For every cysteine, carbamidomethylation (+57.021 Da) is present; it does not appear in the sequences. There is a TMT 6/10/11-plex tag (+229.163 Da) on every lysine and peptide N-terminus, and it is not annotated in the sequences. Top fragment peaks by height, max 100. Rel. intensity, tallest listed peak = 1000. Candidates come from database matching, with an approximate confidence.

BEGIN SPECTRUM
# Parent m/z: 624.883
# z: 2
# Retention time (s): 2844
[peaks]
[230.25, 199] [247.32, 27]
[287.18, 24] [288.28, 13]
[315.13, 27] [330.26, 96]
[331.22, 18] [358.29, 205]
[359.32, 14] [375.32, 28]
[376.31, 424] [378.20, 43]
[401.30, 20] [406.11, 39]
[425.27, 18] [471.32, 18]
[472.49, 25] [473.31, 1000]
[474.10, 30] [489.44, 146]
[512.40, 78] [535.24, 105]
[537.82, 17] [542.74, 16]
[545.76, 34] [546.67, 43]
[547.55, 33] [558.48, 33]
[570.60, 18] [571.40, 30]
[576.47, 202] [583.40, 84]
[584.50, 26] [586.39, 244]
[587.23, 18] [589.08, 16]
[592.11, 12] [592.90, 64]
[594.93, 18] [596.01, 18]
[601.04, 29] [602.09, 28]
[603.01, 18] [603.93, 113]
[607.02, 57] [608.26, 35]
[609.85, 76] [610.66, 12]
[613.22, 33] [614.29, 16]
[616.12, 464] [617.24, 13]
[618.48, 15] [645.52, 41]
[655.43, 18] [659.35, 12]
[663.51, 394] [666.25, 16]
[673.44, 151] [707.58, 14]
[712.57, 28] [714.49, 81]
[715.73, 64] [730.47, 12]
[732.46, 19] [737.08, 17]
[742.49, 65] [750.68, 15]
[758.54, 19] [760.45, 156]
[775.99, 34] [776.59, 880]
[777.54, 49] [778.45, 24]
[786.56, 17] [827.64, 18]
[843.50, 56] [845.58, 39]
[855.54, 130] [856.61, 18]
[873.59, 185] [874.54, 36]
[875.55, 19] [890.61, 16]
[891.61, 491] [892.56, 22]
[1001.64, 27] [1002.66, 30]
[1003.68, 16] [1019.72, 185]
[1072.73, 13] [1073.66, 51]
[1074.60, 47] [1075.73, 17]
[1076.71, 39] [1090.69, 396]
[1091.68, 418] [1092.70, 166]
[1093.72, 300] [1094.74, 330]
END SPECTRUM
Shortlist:
1. QDLSSIK, probability 0.99
PTMs: only the fixed ones; Molecular formula: C49[13C]8H99N11[15N]2O17; Monoisotopic mass: 1247.7491 Da; Explained intensity: 56%; Cleavages seen: 6 of 6; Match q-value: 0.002; Observed mass: 1247.751 Da
Assignments:
a1: 330.26
b1: 358.29
y1: 376.31
y2-17: 472.49
b2: 473.31
y2: 489.44
y3: 576.47
b3: 586.39
b3 isotope: 587.23
p-18^2+: 616.12
y4: 663.51
b4: 673.44
b5-18: 742.49
b5: 760.45
y5: 776.59
y5 isotope: 777.54
a6: 845.58
b6-18: 855.54
b6: 873.59
y6: 891.61
y6 isotope: 892.56

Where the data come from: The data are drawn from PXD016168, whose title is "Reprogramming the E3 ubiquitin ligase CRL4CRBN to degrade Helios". Species of origin: Homo sapiens. Sample conditions: run type: fraction series; strain: Jurkat; material: cells; health: T-cell acute lymphoblastic leukemia cell line; time: 4 hours; tmt channels: vehicle (DMSO) x3, ALV1 1 µM, ALV2 1 µM; fraction: 22. Enzymatic digestion was performed using trypsin. The spectra come from Orbitrap Fusion Lumos, and fragmentation was by CID. The fragment scans are low resolution (about ±0.5 m/z).